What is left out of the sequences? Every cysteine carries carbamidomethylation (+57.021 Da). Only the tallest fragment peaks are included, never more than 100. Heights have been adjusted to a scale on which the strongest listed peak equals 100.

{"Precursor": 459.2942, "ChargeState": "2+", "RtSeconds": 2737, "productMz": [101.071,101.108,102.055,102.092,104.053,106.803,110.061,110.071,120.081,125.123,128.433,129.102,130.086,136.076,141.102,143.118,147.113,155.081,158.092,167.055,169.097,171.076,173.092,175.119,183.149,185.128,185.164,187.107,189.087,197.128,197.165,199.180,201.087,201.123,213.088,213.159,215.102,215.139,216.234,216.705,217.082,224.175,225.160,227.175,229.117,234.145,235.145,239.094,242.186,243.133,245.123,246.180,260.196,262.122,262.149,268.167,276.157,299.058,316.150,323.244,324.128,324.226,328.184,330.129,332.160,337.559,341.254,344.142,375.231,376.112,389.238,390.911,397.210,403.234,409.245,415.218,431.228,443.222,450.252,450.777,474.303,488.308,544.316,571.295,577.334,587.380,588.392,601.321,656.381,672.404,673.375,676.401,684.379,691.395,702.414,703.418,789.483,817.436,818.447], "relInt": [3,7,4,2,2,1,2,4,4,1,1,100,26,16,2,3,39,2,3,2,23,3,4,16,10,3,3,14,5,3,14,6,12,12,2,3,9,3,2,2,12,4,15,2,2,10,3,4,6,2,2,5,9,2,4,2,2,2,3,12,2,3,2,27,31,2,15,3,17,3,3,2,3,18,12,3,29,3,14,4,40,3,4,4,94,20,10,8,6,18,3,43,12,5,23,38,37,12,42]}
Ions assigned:
147.113	y1 +K
246.180	y2 +V
409.245	y3 +Y
577.334	y5 +PA
676.401	y6 +V
789.483	y7 +L
242.186	b2 +KL
341.254	b3 +V
672.404	b6 +PAY
129.102	y1-18
130.086	y1-17
224.175	b2-18
225.160	b2-17
323.244	b3-18
324.226	b3-17
101.108	a1
450.777	precursor-17^2+
268.167	internal VPA
332.160	internal PAY
431.228	internal VPAY
136.076	Imm-Y
Sequence: KLVPAYVK (0.99)
Modifications: none; Formula: C45H76N10O10; Calculated monoisotopic mass: 916.5746 Da; Intensity explained: 47%; Cleavages seen: 6 of 7; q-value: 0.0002; Observed mass: 916.574 Da; Order not shown by the fragments: P4-A5
Likely interfering peptide: VDDIVISR, charge 2, m/z 458.76; its peaks: y1 175.119, b2 215.102, y2 262.149, b3 330.129, y4 474.303, y6 702.414, y7 817.436

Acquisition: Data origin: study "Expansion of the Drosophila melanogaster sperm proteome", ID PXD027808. The sample was obtained from Drosophila melanogaster. Conditions of this sample: strain: w1118; material: sperm from seminal vesicles; time: 7 days old; medium: cornmeal medium. Protein cleavage by trypsin. Instrument used: Q Exactive.